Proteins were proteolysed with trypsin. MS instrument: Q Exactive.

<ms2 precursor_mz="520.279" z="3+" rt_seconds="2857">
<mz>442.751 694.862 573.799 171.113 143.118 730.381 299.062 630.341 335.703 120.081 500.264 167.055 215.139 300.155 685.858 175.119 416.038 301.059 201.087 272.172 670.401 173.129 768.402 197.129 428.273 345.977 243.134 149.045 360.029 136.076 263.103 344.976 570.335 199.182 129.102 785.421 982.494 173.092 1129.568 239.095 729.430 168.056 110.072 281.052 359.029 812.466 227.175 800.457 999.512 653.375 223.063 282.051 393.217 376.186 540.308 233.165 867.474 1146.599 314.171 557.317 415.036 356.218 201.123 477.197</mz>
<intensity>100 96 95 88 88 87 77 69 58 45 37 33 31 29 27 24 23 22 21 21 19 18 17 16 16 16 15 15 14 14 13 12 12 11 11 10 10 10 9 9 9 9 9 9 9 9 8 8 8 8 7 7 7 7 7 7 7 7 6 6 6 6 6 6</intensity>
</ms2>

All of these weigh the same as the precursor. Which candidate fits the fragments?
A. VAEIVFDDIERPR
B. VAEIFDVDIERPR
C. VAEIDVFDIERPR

Choice B (VAEIFDVDIERPR).

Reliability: almost certain, 99%
Identified fragments: 175.119: y1 | 272.172: y2 | 428.273: y3 | 557.317: y4 | 670.401: y5 | 335.703: y5++ | 785.421: y6 | 393.217: y6++ | 442.751: y7++ | 500.264: y8++ | 1146.599: y9 | 573.799: y9++ | 630.341: y10++ | 694.862: y11++ | 730.381: y12++ | 171.113: b2 | 300.155: b3 | 653.375: y5-NH3 | 768.402: y6-NH3 | 867.474: y7-NH3 | 982.494: y8-NH3 | 1129.568: y9-NH3 | 685.858: y11-H2O++ | 143.118: a2 | 173.092: internal AE-CO | 201.087: internal AE | 215.139: internal EI-CO | 243.134: internal EI | 263.103: internal FD | 314.171: internal AEI | 376.186: internal IFD | 477.197: internal FDVD | 120.081: immonium F